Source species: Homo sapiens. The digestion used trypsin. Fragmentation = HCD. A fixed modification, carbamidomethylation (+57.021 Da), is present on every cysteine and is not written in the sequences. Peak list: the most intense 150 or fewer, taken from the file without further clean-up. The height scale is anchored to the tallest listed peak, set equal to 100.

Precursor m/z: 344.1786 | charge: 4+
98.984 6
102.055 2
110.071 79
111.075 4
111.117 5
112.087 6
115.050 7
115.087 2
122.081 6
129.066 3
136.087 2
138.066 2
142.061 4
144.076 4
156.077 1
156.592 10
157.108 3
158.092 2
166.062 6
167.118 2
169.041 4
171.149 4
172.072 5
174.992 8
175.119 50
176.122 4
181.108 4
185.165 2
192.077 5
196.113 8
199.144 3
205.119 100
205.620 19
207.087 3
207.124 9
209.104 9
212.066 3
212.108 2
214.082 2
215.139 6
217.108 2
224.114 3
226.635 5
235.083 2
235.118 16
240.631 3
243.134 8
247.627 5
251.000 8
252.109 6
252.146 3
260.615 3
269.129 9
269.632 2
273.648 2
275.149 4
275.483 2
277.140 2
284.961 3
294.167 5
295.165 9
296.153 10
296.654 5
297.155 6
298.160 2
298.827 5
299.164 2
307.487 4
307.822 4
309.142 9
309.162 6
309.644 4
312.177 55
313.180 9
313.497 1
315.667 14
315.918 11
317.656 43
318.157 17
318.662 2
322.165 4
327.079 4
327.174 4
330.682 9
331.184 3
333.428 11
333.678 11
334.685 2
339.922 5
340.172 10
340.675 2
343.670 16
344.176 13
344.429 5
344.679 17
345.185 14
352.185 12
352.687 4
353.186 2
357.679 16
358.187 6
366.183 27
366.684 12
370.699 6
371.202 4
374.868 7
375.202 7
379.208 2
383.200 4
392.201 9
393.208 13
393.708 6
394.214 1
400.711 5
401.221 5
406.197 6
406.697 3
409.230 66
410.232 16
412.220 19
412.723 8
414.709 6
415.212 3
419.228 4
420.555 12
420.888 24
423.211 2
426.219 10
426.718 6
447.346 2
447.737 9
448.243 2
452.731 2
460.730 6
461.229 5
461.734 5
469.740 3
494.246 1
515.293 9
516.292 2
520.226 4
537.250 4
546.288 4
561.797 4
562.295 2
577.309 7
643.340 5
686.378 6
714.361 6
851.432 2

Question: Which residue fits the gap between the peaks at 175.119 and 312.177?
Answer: The interval measures 137.058 and matches histidine (H), residue mass 137.059.

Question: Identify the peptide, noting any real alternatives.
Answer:
* [Carbamyl]-AHERPPPHPHR, probability 99%

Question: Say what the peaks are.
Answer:
- y1, 175.12
- y2, 312.18
- y2(2+), 156.59
- y3, 409.23
- y3(2+), 205.12
- y4, 546.29
- y4(2+), 273.65
- y5, 643.34
- y6(2+), 370.70
- y7(2+), 419.23
- y9(2+), 561.80
- y9(3+), 374.87
- y10(3+), 420.56
- y10(4+), 315.67
- b1, 115.05
- b2, 252.11
- b4, 537.25
- b4(2+), 269.13
- b5(2+), 317.66
- b5(3+), 212.11
- b6(2+), 366.18
- b7(2+), 414.71
- y1-H2O, 157.11
- y1-NH3, 158.09
- y2-H2O, 294.17
- y3-NH3, 392.20
- b4-NH3, 520.23
- b4-NH3(2+), 260.62
- b5-NH3(2+), 309.14
- b7-NH3(2+), 406.20
- a2, 224.11
- p-NH3(4+), 339.92
- p(4+), 344.18
- internal-PH-CO, 207.12
- internal-PH, 235.12
- internal-ERP, 383.20
- internal-HER, 423.21
- imm(E), 102.06
- imm(H), 110.07
- imm(R-NH3), 112.09
- imm(H) isotope, 111.08
- y1 isotope, 176.12
- y3(2+) isotope, 205.62
- b4(2+) isotope, 269.63
- b5-NH3(2+) isotope, 309.64
- y2 isotope, 313.18
- y10(4+) isotope, 315.92
- b5(2+) isotope, 318.16
- b5(2+) 2nd isotope, 318.66
- p(4+) isotope, 344.43
- b6(2+) isotope, 366.68
- y6(2+) isotope, 371.20
- y9(3+) isotope, 375.20
- b7-NH3(2+) isotope, 406.70
- y3 isotope, 410.23
- b7(2+) isotope, 415.21
- y9(2+) isotope, 562.30